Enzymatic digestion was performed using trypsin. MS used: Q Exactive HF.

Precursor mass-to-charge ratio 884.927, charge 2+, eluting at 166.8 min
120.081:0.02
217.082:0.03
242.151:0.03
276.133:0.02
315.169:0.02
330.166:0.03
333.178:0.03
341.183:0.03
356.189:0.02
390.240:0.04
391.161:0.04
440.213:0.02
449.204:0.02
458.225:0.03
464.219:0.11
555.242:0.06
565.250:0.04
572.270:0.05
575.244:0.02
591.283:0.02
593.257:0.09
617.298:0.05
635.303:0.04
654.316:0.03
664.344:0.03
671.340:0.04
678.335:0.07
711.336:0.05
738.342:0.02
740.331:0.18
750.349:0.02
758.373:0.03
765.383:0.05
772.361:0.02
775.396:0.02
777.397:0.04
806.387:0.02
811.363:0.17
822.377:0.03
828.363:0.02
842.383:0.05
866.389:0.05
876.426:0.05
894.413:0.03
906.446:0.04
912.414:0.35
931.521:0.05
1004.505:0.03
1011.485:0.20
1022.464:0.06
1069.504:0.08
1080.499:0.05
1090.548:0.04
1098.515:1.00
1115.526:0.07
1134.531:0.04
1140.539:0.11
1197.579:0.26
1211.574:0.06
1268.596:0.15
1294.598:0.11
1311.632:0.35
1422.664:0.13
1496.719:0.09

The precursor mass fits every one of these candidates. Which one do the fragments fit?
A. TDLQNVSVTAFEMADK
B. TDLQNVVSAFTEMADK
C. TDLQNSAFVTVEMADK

A, that is, TDLQNVSVTAFEMADK. A count of matched b and y ions gives 16 for A, 12 for B and 9 for C.

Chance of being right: 0.99
Fragment matches:
y3	333.178
y4	464.219
y5	593.257
y6	740.331
y7	811.363
y8	912.414
y9	1011.485
y10	1098.515
y11	1197.579
y12	1311.632
b2	217.082
b3	330.166
b4	458.225
b5	572.270
b6	671.340
b7	758.373
y3-H2O	315.169
y5-H2O	575.244
y8-H2O	894.413
y10-H2O	1080.499
y12-NH3	1294.598
y13-NH3	1422.664
y13-H2O^2+	711.336
b4-H2O	440.213
b5-NH3	555.242
b6-NH3	654.316
internal LQ	242.151
internal TAFE	449.204
immonium F	120.081